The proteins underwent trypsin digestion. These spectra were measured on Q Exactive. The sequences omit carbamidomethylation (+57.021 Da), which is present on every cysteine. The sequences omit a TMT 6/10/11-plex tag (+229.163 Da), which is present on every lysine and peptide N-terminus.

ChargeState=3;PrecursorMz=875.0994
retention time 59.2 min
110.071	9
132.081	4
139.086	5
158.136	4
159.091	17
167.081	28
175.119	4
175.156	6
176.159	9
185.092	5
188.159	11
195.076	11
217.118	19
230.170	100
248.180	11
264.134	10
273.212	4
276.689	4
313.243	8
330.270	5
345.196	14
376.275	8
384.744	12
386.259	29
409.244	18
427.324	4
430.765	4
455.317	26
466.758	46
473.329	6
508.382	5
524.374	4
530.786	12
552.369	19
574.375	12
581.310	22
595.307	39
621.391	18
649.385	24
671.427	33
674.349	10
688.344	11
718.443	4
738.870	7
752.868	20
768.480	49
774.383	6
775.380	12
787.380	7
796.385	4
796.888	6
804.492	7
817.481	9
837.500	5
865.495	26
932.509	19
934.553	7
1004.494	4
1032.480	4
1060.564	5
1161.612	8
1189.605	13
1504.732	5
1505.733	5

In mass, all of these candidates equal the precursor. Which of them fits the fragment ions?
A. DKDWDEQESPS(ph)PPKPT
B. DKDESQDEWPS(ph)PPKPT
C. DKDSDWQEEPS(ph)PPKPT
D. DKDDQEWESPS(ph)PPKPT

D. Matched fragment ions of the b and y series: 13 for A, 11 for B, 9 for C and 18 for D.

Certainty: 85%
Close rivals: DKDDQEWES(ph)PSPPKPT (prob. 15%)
Fragment ions (best match): 159.09 immonium W; 167.08 int. SP-H2O; 185.09 int. SP; 217.12 y2; 230.17 cleaved tag; 345.20 b1; 384.74 y5^2; 409.24 b3^2; 427.32 int. PK-CO; 455.32 int. PK; 466.76 b4^2; 530.79 b5^2; 552.37 int. PPK; 574.38 y3; 595.31 b6^2; 671.43 y4; 688.34 b7^2; 752.87 b8^2; 768.48 y5; 787.38 b9-H2O^2; 796.39 b9^2; 796.89 b9^2 iso1; 817.48 b3; 837.50 y6-H3PO4; 932.51 b4; 934.55 y7-H3PO4; 1060.56 b5; 1161.61 a6; 1189.61 b6; 1504.73 b8; 1505.73 b8 iso1